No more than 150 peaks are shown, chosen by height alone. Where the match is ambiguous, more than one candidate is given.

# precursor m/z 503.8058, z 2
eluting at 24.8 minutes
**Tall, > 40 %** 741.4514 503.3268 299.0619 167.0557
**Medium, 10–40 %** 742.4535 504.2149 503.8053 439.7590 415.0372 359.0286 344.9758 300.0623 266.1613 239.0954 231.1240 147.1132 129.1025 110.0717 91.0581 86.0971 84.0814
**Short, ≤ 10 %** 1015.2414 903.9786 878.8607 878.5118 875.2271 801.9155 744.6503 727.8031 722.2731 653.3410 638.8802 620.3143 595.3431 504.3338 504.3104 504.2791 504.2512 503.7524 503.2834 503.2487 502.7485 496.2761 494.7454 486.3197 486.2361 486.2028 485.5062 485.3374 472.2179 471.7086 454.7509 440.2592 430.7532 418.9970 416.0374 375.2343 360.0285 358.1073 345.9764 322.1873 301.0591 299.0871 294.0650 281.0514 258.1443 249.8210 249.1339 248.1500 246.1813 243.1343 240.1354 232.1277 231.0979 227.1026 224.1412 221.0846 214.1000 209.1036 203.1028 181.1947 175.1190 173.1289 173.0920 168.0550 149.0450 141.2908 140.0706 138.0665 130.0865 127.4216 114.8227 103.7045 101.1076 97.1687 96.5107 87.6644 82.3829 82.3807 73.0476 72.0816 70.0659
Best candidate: KHPAVEVVK
Chance of being right: 0.90
Lower-ranked matches: n/a
Mods: none; Monoisotopic mass: 1005.5971 Da; Intensity explained: 29%; Bond coverage: 4 of 8; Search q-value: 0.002; Residues whose order the peaks leave open: P3-V7
Explained peaks: y1 (147.1132), y2 (246.1813), y7 (741.4514), y8 (878.5118), y8²⁺ (439.7590), b2 (266.1613), b8²⁺ (430.7532), y1-H2O (129.1025), y1-NH3 (130.0865), b2-H2O (248.1500), b2-NH3 (249.1339), a1 (101.1076), p²⁺ (503.8053), internal PAVEV (496.2761), internal PAVEVV (595.3431), imm P (70.0659), imm V (72.0816), imm K-NH3 (84.0814), imm H (110.0717), y8²⁺ M+1 (440.2592), y7 M+1 (742.4535)

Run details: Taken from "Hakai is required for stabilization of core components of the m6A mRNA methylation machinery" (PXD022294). Source organism: Drosophila melanogaster. Experimental condition: strain: S2R+; material: cells; genotype: control knockdown (lacZ dsRNA). Proteins were cut into peptides with trypsin. The fragmentation method was HCD, and the measurements were made on Q Exactive Plus.